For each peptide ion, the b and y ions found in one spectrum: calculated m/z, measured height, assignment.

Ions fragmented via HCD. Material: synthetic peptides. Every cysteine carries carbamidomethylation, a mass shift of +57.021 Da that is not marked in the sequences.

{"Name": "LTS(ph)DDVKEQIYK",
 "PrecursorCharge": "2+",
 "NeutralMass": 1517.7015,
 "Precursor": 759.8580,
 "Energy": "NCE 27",
 "mz_array": [147.113,215.139,310.176,382.137,423.260,454.266,497.164,511.779,548.732,551.319,569.293,612.191,652.792,680.361,703.316,808.456,907.525,968.397,1022.552,1096.456,1137.579,1209.540,1304.577,1372.603],
 "intensity_array": [41,29,100,6,18,9,9,16,6,22,35,23,46,57,11,68,35,6,28,10,63,17,10,9],
 "annotation": ["y1","b2","y2","b3","y3","y7²⁺","b4","y8²⁺","b9²⁺","y4","y9²⁺","b5","y10²⁺","y5","y11²⁺","y6","y7","b8","y8","b9","y9","b10","y10","b11"]}

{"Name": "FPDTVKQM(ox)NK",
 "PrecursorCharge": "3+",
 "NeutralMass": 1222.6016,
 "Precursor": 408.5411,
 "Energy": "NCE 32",
 "mz_array": [147.113,261.156,332.676,382.210,408.191,432.734,490.247,536.250,538.774,664.345,763.413,864.461,979.488],
 "intensity_array": [79,20,17,21,25,34,77,61,80,100,33,27,43],
 "annotation": ["y1","y2","y5²⁺","y6²⁺","y3","y7²⁺","y8²⁺","y4","y9²⁺","y5","y6","y7","y8"]}

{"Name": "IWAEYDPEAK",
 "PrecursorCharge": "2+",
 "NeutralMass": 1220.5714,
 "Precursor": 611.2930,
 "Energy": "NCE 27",
 "mz_array": [218.150,300.171,371.208,444.245,500.250,554.751,559.272,722.336,851.378,922.415,1108.495],
 "intensity_array": [5,38,6,32,2,8,4,14,20,100,11],
 "annotation": ["y2","b2","b3","y4","b4","y9²⁺","y5","y6","y7","y8","y9"]}

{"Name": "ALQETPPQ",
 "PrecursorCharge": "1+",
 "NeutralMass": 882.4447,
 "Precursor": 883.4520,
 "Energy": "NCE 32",
 "mz_array": [147.076,185.128,244.129,313.187,341.182,442.230,543.277],
 "intensity_array": [3,2,20,3,100,6,2],
 "annotation": ["y1","b2","y2","b3","y3","y4","b5"]}

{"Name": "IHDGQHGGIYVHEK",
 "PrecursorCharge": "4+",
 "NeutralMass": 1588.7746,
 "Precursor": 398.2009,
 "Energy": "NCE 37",
 "mz_array": [147.113,207.111,251.150,256.645,276.155,338.177,344.662,347.182,366.177,373.172,394.719,401.683,413.214,423.199,447.218,458.225,492.904,512.283,520.270,551.257,675.346,688.316,802.359,845.452,902.473,915.443],
 "intensity_array": [17,17,54,3,32,4,9,3,32,17,2,95,100,5,3,6,1,33,5,8,30,1,17,2,5,2],
 "annotation": ["y1","y3²⁺","b2","y4²⁺","y2","y5²⁺","b6²⁺","y9³⁺","b3","b7²⁺","y6²⁺","b8²⁺","y3","b4","y12³⁺","b9²⁺","y13³⁺","y4","y9²⁺","b5","y5","b6","b8","y7","y8","b9"]}

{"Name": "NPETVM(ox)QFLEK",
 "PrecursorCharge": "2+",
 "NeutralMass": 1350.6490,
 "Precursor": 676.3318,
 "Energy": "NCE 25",
 "mz_array": [147.113,212.103,276.155,341.146,389.239,406.205,442.193,455.739,506.263,536.308,541.262,570.784,619.310,664.366,688.297,811.402,816.356,910.470,963.424,1011.518,1076.508,1140.561,1205.551],
 "intensity_array": [15,27,21,21,14,3,12,3,3,13,4,4,100,17,4,44,4,24,4,40,3,14,3],
 "annotation": ["y1","b2","y2","b3","y3","y6²⁺","b4","y7²⁺","y8²⁺","y4","b5","y9²⁺","y10²⁺","y5","b6","y6","b7","y7","b8","y8","b9","y9","b10"]}

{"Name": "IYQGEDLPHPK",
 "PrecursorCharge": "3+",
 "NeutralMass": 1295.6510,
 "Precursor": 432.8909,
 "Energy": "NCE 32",
 "mz_array": [147.113,239.642,244.166,277.155,296.184,381.224,405.213,446.730,478.277,591.361,706.388,835.431,892.452],
 "intensity_array": [11,7,100,12,3,16,5,2,67,17,16,4,31],
 "annotation": ["y1","y4²⁺","y2","b2","y5²⁺","y3","b3","y8²⁺","y4","y5","y6","y7","y8"]}

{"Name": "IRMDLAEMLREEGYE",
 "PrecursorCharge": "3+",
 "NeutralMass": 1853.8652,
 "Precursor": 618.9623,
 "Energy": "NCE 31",
 "mz_array": [148.060,201.120,270.192,311.124,401.233,415.215,516.260,615.328,629.344,679.850,700.381,744.371,772.882,782.332,829.424,854.413,895.416,960.464,1026.456,1155.499],
 "intensity_array": [80,4,2,11,2,13,10,8,9,5,10,29,100,10,14,76,9,5,4,3],
 "annotation": ["y1","b3²⁺","b2","y2","b3","b7²⁺","b4","b10²⁺","b5","b11²⁺","b6","b12²⁺","b13²⁺","y6","b7","b14²⁺","y7","b8","y8","y9"]}